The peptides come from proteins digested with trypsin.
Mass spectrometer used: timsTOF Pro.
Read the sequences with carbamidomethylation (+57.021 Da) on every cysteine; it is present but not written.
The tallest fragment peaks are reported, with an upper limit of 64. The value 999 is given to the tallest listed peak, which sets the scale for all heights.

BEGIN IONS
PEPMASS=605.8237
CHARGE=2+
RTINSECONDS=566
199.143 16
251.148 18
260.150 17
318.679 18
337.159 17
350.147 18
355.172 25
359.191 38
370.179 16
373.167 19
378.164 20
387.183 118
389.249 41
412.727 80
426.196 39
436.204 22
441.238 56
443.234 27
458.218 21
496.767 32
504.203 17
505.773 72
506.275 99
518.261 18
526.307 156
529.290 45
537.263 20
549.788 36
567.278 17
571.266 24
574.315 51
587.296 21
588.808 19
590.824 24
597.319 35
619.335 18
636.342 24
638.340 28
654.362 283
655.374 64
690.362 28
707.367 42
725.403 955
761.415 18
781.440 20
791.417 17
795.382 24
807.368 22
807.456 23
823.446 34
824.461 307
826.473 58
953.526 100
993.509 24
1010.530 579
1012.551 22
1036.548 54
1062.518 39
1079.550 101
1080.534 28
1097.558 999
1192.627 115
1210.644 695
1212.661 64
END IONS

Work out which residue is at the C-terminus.
It is arginine (R).

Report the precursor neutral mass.
1209.633 Da, obtained as 2 × (m/z − 1.00728).

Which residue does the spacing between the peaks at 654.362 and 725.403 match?
Delta = 71.041; match: alanine (A) (residue mass 71.037).

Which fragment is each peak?
y3 at 389.25; y4 at 526.31; y5 at 654.36; y6 at 725.40; y7 at 824.46; y8 at 953.53; y9 at 1010.53; y9++ at 505.77; y10 at 1097.56; b4 at 387.18; b10 at 1036.55; y5-H2O++ at 318.68; y7-NH3 at 807.46; y9-NH3 at 993.51; y9-H2O++ at 496.77; y10-H2O at 1079.55; y10-NH3 at 1080.53; a4 at 359.19; parent-NH3++ at 597.32; parent at 1210.64; int(AQH) at 337.16; int(SGEV) at 373.17

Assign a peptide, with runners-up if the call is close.
LSGEVAQHTLR
Probability: 99%

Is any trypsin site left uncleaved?
None.

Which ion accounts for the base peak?
The peak at m/z 1097.558 is y10: the last 10 residues (SGEVAQHTLR), charge 1+.

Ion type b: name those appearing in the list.
b4 and b10.